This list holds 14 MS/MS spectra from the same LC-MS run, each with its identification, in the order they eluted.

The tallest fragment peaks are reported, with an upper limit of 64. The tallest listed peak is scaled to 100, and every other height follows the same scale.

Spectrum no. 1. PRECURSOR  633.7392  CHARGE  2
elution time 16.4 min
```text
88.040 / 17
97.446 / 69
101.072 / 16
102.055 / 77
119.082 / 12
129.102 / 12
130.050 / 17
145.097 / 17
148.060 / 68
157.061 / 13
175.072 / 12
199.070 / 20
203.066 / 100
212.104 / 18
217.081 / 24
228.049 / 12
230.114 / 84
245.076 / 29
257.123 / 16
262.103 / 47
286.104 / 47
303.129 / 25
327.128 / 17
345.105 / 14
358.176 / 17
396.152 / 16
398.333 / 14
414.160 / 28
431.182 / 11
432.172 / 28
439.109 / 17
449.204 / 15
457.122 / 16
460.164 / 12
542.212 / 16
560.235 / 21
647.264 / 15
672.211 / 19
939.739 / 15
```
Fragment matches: 88.040 is imm. D, 101.072 is imm. Q, 102.055 is imm. E, 130.050 is y1-H2O, 148.060 is y1, 175.072 is a2, 199.070 is internal-DT-H2O, 203.066 is b2, 212.104 is internal-TQ-H2O, 217.081 is internal-DT, 230.114 is internal-TQ, 245.076 is y2-NH3, 257.123 is internal-QQ, 262.103 is y2, 286.104 is b3-H2O, 414.160 is b4-H2O, 432.172 is b4, 460.164 is internal-QSED, 560.235 is b5, 647.264 is b6
Proposed sequence: SDTQQSEDNNE
How sure: confident

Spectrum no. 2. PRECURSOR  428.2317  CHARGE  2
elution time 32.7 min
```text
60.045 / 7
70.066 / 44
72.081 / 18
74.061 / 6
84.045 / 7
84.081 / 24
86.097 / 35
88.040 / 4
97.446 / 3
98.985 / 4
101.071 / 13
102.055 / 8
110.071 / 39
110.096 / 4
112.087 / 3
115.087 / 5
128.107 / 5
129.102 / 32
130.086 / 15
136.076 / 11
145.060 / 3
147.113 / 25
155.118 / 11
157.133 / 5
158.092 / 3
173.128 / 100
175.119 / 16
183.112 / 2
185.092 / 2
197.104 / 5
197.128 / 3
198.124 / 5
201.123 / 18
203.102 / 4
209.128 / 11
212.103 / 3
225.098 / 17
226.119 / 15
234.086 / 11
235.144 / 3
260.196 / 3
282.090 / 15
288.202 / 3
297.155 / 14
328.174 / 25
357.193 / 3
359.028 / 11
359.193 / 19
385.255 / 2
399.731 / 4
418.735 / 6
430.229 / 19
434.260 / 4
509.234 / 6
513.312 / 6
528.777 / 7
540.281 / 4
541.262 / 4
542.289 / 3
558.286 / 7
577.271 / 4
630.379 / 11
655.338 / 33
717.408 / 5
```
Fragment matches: 70.066 is imm. P, 72.081 is imm. V, 74.061 is a1, 84.045 is imm. Q-NH3, 84.081 is imm. K-NH3, 88.040 is imm. D, 101.071 is imm. Q, 129.102 is y1-H2O, 130.086 is y1-NH3, 147.113 is y1, 173.128 is a2, 183.112 is b2-H2O, 197.128 is internal-VP, 198.124 is internal-PQ-CO, 201.123 is b2, 226.119 is internal-PQ, 297.155 is internal-PQA, 328.174 is y6++, 359.193 is y3, 430.229 is y4, 509.234 is internal-PQAPD, 540.281 is y5-H2O, 541.262 is y5-NH3, 558.286 is y5, 655.338 is y6
Proposed sequence: TVPQAPDK
How sure: confident

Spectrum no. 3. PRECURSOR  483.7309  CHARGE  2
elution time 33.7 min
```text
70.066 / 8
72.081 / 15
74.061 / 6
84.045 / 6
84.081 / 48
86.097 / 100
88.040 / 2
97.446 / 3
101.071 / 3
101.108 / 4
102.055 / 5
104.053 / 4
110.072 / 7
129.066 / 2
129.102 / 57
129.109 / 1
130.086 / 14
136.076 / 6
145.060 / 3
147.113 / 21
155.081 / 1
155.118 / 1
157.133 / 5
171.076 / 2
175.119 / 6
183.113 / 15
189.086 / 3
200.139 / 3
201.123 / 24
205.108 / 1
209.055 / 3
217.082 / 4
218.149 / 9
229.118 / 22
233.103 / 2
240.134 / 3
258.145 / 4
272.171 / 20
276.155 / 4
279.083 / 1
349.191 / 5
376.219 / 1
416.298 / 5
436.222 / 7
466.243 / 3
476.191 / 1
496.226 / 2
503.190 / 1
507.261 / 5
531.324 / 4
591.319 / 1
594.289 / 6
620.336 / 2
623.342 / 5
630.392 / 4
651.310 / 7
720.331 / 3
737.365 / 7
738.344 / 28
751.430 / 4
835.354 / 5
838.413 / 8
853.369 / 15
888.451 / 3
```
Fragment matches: 84.081 is imm. K-NH3, 86.097 is imm. L/I, 88.040 is imm. D, 101.108 is imm. K, 104.053 is imm. M, 129.102 is y1-H2O, 130.086 is y1-NH3, 145.060 is internal-SG, 147.113 is y1, 200.139 is y2-H2O, 201.123 is a2, 218.149 is y2, 229.118 is b2, 349.191 is y3, 436.222 is y4, 507.261 is y5, 594.289 is y6, 651.310 is y7, 720.331 is y8-H2O, 738.344 is y8, 835.354 is y9-H2O, 853.369 is y9
Proposed sequence: LDSGSASMAK
How sure: confident

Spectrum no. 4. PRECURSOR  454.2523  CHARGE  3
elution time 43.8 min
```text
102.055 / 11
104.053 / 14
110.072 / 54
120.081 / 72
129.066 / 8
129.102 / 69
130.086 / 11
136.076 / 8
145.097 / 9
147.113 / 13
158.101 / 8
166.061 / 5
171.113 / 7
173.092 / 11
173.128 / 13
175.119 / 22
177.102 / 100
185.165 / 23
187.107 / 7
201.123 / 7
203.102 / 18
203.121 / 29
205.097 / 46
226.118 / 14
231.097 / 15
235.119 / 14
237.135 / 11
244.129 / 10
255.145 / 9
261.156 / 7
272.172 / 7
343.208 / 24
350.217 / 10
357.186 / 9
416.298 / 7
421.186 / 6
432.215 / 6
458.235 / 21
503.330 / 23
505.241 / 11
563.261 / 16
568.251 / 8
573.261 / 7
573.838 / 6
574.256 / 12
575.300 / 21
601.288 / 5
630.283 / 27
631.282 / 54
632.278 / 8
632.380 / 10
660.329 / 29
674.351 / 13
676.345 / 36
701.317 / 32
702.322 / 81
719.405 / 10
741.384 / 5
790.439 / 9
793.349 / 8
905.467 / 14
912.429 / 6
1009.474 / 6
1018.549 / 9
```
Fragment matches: 102.055 is imm. E, 129.102 is y1-H2O, 130.086 is y1-NH3, 147.113 is y1, 187.107 is a2, 416.298 is y3, 503.330 is y4, 719.405 is y6, 790.439 is y7, 905.467 is y8, 1018.549 is y9
Proposed sequence: VDKLDASESLRK
How sure: fairly confident

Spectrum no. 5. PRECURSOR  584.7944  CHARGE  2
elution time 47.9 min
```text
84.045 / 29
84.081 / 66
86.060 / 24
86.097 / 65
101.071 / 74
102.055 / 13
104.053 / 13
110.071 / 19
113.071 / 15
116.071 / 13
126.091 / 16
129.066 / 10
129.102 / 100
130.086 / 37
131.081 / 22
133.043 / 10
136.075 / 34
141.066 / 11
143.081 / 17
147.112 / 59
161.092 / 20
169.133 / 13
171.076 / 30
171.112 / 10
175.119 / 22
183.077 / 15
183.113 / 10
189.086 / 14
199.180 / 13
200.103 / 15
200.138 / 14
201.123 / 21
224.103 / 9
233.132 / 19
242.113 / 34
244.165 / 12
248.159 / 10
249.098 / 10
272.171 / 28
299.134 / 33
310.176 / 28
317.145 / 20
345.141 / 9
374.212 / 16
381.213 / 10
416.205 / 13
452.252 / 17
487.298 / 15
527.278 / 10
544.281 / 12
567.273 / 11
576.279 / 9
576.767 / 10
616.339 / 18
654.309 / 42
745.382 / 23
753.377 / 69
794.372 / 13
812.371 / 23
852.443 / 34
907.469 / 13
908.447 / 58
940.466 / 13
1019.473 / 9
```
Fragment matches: 84.045 is imm. Q-NH3, 84.081 is imm. K-NH3, 101.071 is imm. Q, 129.102 is y1-H2O, 130.086 is y1-NH3, 136.075 is imm. Y, 147.112 is y1, 161.092 is a2, 171.076 is b2-H2O, 189.086 is b2, 299.134 is b3-H2O, 310.176 is y2, 317.145 is b3, 345.141 is internal-SDAA, 381.213 is y3, 452.252 is y4, 567.273 is y5, 576.279 is precursor-NH3++, 654.309 is y6, 753.377 is y7, 852.443 is y8
Proposed sequence: STQVVSDAAYK
How sure: confident

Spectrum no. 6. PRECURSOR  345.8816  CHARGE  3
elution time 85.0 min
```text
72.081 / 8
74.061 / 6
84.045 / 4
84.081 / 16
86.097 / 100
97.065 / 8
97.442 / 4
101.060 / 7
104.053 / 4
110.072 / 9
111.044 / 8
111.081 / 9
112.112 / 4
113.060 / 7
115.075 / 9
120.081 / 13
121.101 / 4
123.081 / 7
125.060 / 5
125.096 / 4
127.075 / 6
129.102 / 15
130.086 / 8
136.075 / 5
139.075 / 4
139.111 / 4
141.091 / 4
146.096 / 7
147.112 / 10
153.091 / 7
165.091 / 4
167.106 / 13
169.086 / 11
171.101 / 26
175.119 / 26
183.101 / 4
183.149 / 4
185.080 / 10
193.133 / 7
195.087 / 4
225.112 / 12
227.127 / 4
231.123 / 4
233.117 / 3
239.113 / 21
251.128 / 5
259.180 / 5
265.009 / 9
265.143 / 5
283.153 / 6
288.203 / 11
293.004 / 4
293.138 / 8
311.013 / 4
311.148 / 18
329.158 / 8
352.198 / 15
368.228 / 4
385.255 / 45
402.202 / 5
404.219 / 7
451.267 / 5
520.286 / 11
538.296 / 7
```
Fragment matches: 72.081 is imm. V, 74.061 is a1, 86.097 is imm. L/I, 110.072 is imm. H, 175.119 is y1, 193.133 is y3++, 239.113 is b2, 288.203 is y2, 352.198 is b3, 368.228 is y3-NH3, 385.255 is y3, 451.267 is b4, 520.286 is b5-H2O, 538.296 is b5
Proposed sequence: THLVSIPLR
How sure: confident

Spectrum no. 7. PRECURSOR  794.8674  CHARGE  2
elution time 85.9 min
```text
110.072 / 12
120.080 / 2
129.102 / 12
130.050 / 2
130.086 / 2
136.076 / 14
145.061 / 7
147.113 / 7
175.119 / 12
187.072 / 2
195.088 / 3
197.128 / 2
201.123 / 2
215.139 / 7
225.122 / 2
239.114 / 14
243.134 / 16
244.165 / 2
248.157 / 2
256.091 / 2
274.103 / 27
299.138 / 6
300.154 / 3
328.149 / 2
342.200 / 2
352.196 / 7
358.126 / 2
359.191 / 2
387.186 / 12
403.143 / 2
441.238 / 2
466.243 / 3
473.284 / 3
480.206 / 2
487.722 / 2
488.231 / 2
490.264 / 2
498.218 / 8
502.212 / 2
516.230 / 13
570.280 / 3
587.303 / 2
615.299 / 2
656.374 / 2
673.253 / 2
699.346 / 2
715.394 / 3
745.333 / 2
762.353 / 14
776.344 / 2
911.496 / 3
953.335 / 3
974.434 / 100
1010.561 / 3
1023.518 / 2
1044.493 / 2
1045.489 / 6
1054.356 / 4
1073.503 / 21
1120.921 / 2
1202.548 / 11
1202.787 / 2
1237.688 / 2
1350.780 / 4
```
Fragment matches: 145.061 is b2, 175.119 is y1, 187.072 is internal-GE, 197.128 is internal-VP, 215.139 is internal-EL-CO, 225.122 is internal-EL-H2O, 243.134 is internal-EL, 256.091 is b3-H2O, 274.103 is b3, 300.154 is internal-GEL, 342.200 is internal-LEV, 359.191 is a4, 387.186 is b4, 473.284 is y4, 487.722 is y8++, 488.231 is a5, 498.218 is b5-H2O, 516.230 is b5, 587.303 is a6, 615.299 is b6, 745.333 is y6-NH3, 762.353 is y6, 974.434 is y8, 1073.503 is y9, 1202.548 is y10
Proposed sequence: SGELEVPDC[Carbamidomethyl]EGLQR
How sure: confident

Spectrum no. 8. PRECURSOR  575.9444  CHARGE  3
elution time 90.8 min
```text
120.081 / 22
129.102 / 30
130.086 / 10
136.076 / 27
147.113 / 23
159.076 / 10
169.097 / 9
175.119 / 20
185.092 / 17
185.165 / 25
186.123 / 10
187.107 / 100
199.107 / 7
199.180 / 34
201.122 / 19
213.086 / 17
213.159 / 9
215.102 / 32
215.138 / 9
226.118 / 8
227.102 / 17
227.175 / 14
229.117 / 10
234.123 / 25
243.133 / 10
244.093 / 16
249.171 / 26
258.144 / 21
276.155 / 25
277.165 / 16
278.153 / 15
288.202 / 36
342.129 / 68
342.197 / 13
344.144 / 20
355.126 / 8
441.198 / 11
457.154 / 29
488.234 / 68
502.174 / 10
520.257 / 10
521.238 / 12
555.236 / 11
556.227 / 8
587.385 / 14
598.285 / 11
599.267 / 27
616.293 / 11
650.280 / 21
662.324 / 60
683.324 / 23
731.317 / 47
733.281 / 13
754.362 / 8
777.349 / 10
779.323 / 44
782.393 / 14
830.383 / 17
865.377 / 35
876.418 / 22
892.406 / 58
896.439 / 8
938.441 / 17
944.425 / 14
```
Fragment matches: 129.102 is y1-H2O, 130.086 is y1-NH3, 147.113 is y1, 199.180 is a2, 227.175 is b2, 258.144 is y2-H2O, 276.155 is y2, 342.129 is internal-DPE, 342.197 is b3, 344.144 is internal-EDV, 441.198 is internal-PEDV, 457.154 is internal-DPED, 488.234 is y4, 555.236 is internal-PEDVN, 598.285 is y5-H2O, 599.267 is y5-NH3, 616.293 is y5, 683.324 is b6, 731.317 is y6, 782.393 is b7, 830.383 is y7, 896.439 is b8, 944.425 is y8
Proposed sequence: LLDPEDVNVDQPDEK
How sure: confident

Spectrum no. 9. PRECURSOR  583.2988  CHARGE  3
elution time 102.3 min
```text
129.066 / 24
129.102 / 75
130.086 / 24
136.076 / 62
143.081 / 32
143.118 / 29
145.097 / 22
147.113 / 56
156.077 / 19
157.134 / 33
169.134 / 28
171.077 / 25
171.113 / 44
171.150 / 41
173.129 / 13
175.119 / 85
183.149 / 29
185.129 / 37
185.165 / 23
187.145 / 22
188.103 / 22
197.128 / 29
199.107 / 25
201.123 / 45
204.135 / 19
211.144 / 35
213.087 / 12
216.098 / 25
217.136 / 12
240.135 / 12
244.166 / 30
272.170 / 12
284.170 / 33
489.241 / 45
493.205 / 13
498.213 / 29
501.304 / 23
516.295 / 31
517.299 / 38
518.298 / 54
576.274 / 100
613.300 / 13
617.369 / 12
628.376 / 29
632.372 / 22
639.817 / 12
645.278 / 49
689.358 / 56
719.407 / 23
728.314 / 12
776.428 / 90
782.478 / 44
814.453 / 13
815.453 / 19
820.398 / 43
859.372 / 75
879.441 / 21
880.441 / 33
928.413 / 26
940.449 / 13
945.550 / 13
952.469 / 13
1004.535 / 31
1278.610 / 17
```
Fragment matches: 129.102 is y1-H2O, 130.086 is y1-NH3, 147.113 is y1, 498.213 is b4, 632.372 is y5, 645.278 is b5, 719.407 is y6, 776.428 is y7, 859.372 is b7, 1004.535 is y9
Proposed sequence: HC[Carbamidomethyl]SLFVDLGSSELRK
How sure: confident

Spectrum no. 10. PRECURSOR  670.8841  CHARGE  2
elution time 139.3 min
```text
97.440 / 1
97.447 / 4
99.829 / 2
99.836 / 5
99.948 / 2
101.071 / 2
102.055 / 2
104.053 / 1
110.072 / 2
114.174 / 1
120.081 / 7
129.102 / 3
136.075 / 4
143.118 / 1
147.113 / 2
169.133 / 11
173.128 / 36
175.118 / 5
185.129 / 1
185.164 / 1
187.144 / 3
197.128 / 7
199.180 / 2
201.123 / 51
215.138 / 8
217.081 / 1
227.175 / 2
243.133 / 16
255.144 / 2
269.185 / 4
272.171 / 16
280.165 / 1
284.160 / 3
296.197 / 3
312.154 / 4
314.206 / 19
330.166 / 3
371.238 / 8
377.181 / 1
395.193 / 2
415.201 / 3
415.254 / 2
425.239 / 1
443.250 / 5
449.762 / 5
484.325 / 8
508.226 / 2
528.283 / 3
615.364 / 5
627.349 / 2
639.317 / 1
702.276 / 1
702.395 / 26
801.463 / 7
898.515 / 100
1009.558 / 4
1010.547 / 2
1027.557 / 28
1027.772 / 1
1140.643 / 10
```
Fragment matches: 102.055 is imm. E, 104.053 is imm. M, 169.133 is internal-PV-CO, 173.128 is a2, 175.118 is y1, 197.128 is internal-PV, 199.180 is internal-LI-CO, 201.123 is b2, 215.138 is internal-IE-CO, 227.175 is internal-LI, 243.133 is internal-IE, 255.144 is y2-NH3, 272.171 is y2, 284.160 is internal-PVS, 296.197 is b3-H2O, 314.206 is b3, 371.238 is y3, 415.201 is internal-PVSM, 415.254 is a4, 425.239 is b4-H2O, 443.250 is b4, 449.762 is y8++, 484.325 is y4, 528.283 is internal-PVSMI, 615.364 is y5, 627.349 is internal-PVSMIV, 702.395 is y6, 801.463 is y7, 898.515 is y8, 1027.557 is y9, 1140.643 is y10
Proposed sequence: SLIEPVSMIVPR
How sure: confident

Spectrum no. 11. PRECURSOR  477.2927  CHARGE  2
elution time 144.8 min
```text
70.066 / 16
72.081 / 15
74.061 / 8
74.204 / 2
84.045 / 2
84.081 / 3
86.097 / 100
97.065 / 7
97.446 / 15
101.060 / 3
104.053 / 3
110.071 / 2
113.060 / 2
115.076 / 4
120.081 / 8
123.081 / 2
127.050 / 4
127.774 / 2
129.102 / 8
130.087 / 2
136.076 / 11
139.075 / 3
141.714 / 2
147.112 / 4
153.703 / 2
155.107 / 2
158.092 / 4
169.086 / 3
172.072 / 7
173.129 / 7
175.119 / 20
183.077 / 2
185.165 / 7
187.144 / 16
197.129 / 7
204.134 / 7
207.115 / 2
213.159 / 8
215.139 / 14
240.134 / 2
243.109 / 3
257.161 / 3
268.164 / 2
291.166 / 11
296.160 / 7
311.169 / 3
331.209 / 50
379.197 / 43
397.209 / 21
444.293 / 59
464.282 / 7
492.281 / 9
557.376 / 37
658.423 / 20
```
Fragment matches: 72.081 is imm. V, 74.061 is imm. T, 84.045 is a1, 86.097 is imm. L/I, 158.092 is y1-NH3, 175.119 is y1, 183.077 is b2, 187.144 is internal-LT-CO, 197.129 is internal-LT-H2O, 215.139 is internal-LT, 257.161 is y2-NH3, 268.164 is a3, 296.160 is b3, 331.209 is y3, 379.197 is b4-H2O, 397.209 is b4, 444.293 is y4, 492.281 is b5-H2O, 557.376 is y5, 658.423 is y6
Proposed sequence: [Gln->pyro-Glu]-QALTLLGVR
How sure: confident

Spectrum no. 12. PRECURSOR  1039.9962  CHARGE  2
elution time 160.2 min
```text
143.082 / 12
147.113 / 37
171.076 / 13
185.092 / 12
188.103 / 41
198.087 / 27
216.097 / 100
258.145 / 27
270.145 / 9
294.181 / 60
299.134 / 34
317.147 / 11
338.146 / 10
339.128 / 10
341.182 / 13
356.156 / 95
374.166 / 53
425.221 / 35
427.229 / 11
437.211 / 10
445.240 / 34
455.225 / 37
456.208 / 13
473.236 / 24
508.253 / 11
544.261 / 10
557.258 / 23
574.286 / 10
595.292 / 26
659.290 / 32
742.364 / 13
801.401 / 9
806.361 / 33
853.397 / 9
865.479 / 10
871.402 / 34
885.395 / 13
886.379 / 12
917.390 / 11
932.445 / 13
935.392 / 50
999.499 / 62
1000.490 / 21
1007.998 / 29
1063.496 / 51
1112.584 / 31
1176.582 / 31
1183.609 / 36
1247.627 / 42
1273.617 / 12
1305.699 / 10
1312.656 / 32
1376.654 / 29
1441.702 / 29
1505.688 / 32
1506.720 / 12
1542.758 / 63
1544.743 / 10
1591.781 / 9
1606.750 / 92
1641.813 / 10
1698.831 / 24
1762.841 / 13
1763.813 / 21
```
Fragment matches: 147.113 is y1, 188.103 is a2, 198.087 is b2-H2O, 216.097 is b2, 258.145 is internal-KE, 294.181 is y2, 299.134 is b3-H2O, 317.147 is b3, 356.156 is b4-H2O, 374.166 is b4, 425.221 is y3, 445.240 is a5, 455.225 is b5-H2O, 456.208 is b5-NH3, 473.236 is b5, 557.258 is b6-NH3, 574.286 is b6, 595.292 is y5-CH4SO, 659.290 is y5, 742.364 is y6-CH4SO, 806.361 is y6, 871.402 is y7-CH4SO, 885.395 is b9-H2O, 886.379 is b9-NH3, 917.390 is y7-H2O, 932.445 is y16++, 935.392 is y7, 999.499 is y8-CH4SO, 1007.998 is precursor-CH4SO++, 1063.496 is y8, 1112.584 is y9-CH4SO, 1176.582 is y9, 1247.627 is y10, 1273.617 is b12, 1312.656 is y11-CH4SO, 1376.654 is y11, 1441.702 is y12-CH4SO, 1505.688 is y12, 1542.758 is y13-CH4SO, 1606.750 is y13, 1641.813 is y14-CH4SO, 1698.831 is y15-CH4SO, 1762.841 is y15
Proposed sequence: NTTGVTEEALKEFSM[Oxidation]MFK
How sure: fairly confident

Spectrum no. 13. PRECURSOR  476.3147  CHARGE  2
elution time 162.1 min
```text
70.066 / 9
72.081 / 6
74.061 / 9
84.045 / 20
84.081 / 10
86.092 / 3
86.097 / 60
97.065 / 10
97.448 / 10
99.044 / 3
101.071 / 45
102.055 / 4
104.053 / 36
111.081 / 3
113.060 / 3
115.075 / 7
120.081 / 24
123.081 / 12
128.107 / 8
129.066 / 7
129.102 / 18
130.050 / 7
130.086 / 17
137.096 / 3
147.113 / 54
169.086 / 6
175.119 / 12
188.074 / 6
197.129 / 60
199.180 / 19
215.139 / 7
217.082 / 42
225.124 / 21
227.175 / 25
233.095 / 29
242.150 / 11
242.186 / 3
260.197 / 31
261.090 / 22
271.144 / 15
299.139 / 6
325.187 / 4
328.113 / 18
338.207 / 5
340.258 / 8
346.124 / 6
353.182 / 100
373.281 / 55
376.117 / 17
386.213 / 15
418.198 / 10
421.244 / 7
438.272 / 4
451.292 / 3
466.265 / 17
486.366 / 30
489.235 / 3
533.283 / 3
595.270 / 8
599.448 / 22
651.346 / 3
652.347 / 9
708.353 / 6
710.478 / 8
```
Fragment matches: 84.045 is a1, 84.081 is imm. K-NH3, 86.097 is imm. L/I, 101.071 is imm. Q, 129.102 is y1-H2O, 130.086 is y1-NH3, 147.113 is y1, 197.129 is a2, 199.180 is internal-LI-CO, 225.124 is b2, 227.175 is internal-LI, 242.150 is internal-LQ, 242.186 is y2-H2O, 260.197 is y2, 325.187 is a3, 340.258 is internal-LIL, 353.182 is b3, 373.281 is y3, 438.272 is a4, 466.265 is b4, 486.366 is y4, 599.448 is y5, 710.478 is y6-NH3
Proposed sequence: [Gln->pyro-Glu]-QLQLILLK
How sure: confident

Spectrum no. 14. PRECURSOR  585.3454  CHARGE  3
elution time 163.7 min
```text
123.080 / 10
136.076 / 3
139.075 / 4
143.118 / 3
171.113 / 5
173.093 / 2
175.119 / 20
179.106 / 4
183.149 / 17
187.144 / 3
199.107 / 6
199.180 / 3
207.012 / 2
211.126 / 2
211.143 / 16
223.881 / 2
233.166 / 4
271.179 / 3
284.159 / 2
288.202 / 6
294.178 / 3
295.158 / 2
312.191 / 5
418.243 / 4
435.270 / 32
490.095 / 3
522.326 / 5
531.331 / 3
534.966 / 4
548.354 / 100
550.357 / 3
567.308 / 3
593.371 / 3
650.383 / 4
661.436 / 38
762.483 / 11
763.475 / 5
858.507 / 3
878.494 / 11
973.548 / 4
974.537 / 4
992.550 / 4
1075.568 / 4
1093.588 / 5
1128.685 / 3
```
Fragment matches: 143.118 is internal-GL-CO, 171.113 is internal-GL, 175.119 is y1, 183.149 is a2, 199.107 is internal-PT, 211.143 is b2, 271.179 is y2-NH3, 288.202 is y2, 294.178 is b3-H2O, 312.191 is b3, 418.243 is y3-NH3, 435.270 is y3, 522.326 is b5, 531.331 is y4-NH3, 548.354 is y4, 593.371 is b6, 650.383 is b7, 661.436 is y5, 762.483 is y6, 763.475 is b8, 858.507 is y7-H2O, 878.494 is b9, 973.548 is y8-H2O, 974.537 is b10-H2O, 992.550 is b10, 1075.568 is b11-H2O, 1093.588 is b11
Proposed sequence: LPTPIAGLDNTILFLR
How sure: confident

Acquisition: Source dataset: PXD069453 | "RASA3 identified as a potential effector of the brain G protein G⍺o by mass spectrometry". Sample from Mus musculus. Proteolytic enzyme: trypsin. Measured on Q Exactive Plus (HCD).